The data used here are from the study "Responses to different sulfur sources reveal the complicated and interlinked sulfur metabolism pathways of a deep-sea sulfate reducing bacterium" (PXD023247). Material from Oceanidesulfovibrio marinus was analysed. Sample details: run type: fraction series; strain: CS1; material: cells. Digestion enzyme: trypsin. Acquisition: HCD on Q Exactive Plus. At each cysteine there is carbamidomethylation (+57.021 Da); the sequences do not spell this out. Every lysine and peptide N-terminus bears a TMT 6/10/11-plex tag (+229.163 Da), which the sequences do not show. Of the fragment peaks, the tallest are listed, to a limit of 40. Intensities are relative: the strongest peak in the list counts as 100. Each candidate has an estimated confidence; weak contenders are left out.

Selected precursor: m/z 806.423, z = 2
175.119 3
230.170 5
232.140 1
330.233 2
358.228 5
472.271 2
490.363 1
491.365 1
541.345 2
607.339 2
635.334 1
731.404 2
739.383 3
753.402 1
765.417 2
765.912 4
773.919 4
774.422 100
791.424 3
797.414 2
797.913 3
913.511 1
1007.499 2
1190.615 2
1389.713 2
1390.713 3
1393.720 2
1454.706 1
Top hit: QNYGVSEM(ox)LIGR [confident, 99%]
Modified residues: oxidation on M8
Theoretical neutral mass: 1610.8289 Da
Share of listed intensity explained: 84%
Source protein: sulfate adenylyltransferase (sat, A0A6P1ZKR7)
Location: 292-303
Species: Oceanidesulfovibrio marinus
Order not shown by the fragments: G4-V5, S6-E7, M8-I10
Fragment matches: y_1 = 175.119 | y_2 = 232.140 | b_1 = 358.228 | b_2 = 472.271 | b_3 = 635.334 | b_5 = 791.424 | b_7 = 1007.499 | y_5-64 = 541.345 | y_9-64 = 913.511 | y_11-64 = 1190.615 | a_1 = 330.233 | a_3 = 607.339 | precursor-64^2+ = 774.422 | precursor-18^2+ = 797.414 | precursor-17^2+ = 797.913 | tag ion = 230.170